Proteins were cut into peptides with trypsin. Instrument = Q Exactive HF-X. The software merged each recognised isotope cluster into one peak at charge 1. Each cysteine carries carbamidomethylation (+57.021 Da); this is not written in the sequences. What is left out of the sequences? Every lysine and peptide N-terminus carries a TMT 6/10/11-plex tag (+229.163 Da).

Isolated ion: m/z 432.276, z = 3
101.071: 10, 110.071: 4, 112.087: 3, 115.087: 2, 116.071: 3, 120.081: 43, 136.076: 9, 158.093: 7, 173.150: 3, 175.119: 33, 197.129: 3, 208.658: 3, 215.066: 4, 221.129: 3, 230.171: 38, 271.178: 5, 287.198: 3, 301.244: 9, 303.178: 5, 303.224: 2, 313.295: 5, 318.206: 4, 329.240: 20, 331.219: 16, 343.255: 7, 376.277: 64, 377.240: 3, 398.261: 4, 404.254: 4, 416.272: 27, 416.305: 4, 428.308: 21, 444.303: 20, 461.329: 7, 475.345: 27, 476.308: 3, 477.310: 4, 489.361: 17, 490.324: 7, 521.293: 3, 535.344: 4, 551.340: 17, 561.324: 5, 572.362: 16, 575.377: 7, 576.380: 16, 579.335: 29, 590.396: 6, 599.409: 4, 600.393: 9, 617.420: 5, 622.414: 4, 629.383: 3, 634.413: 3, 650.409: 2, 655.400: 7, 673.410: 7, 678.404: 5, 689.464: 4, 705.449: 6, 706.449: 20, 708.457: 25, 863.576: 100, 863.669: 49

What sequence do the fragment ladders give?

For precursor m/z 432.276 and charge 3+: neutral mass 1293.806 Da.

y ions, from the C-terminus, starting at water plus a proton (19.018):
y1 376.277: +357.259 = K(+229.16)
y2 475.345: +99.068 = V
y3 622.414: +147.069 = F
What remains between the final y ion and the whole peptide (MH+)? 672.40 = a gap that this step does not resolve

Here is the b series, read from the N-terminus and starting from a proton (1.007):
b1 331.219: +330.212 = T with the terminal +229.16
b2 444.303: +113.084 = L/I
b3 572.362: +128.059 = Q
b4 673.410: +101.048 = T
From the final b ion to the whole peptide (MH+ minus water): 603.39 = a gap that this step does not resolve

The spectrum is assigned to TIQTFVK, calculated mass 1293.806 Da. The steps do not tell L from I, so the letters chosen there are not shown by the ladders.

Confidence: probable
Assigned peaks:
  101.07 imm(Q)
  120.08 imm(F)
  230.17 tag ion
  303.22 a1
  331.22 b1
  376.28 y1
  416.31 a2
  444.30 b2
  475.35 y2
  572.36 b3
  622.41 y3
  655.40 b4-H2O
  673.41 b4
  705.45 y4-H2O